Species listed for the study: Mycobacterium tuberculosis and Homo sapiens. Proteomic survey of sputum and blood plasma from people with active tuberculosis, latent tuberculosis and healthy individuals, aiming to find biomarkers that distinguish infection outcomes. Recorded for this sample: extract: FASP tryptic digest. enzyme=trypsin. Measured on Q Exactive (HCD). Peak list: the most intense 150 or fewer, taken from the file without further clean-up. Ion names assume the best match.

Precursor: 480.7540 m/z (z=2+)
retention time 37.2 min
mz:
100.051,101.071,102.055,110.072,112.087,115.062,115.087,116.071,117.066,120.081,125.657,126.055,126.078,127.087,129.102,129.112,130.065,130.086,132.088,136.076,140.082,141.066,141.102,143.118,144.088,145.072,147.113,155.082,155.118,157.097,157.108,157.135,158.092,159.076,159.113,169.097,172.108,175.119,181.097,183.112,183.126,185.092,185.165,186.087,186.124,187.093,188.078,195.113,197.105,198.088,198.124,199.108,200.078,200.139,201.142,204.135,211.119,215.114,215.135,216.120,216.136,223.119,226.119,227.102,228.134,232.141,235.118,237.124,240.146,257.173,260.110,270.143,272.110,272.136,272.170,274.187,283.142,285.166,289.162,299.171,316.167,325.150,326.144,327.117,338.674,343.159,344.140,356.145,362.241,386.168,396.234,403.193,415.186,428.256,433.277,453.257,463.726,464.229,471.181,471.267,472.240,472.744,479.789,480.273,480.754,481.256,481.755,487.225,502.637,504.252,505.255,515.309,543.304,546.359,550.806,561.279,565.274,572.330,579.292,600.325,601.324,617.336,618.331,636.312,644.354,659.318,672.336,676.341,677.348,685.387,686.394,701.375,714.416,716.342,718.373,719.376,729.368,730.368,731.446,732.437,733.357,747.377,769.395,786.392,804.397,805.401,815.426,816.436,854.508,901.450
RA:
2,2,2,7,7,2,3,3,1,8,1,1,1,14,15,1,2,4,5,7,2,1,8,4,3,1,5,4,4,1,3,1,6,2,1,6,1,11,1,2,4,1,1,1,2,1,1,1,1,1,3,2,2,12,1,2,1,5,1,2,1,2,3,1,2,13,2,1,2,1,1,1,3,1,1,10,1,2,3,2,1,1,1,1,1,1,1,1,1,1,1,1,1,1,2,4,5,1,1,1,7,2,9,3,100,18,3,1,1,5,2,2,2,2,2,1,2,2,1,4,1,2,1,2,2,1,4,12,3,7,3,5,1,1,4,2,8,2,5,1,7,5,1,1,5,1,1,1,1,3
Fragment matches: 175.119 [y1 +R] | 232.141 [y2 +G] | 565.274 [y4 +FE(+57.02)] | 283.142 [y4^2] | 636.312 [y5 +A] | 733.357 [y6 +P] | 804.397 [y7 +A] | 396.234 [b4] | 543.304 [b5 +F] | 729.368 [b6 +E(+57.02)] | 786.392 [b7 +G] | 157.108 [y1-H2O] | 158.092 [y1-NH3] | 215.114 [y2-NH3] | 716.342 [y6-NH3] | 211.119 [b2-NH3] | 129.112 [a1] | 515.309 [a5] | 701.375 [a6] | 472.240 [precursor-NH3^2] | 480.754 [precursor^2] | 316.167 [PAF internal] | 112.087 [imm(R-NH3)] | 120.081 [imm(F)] | 472.744 [precursor-NH3^2 13C] | 481.256 [precursor^2 13C] | 481.755 [precursor^2 13C2] | 730.368 [b6 13C] | 805.401 [y7 13C]
Best match: RAPAFE(+57.02)GR [55%]; alternatively (+57.02)-RAPAFEGR [10%]
Measured neutral mass: 959.493 Da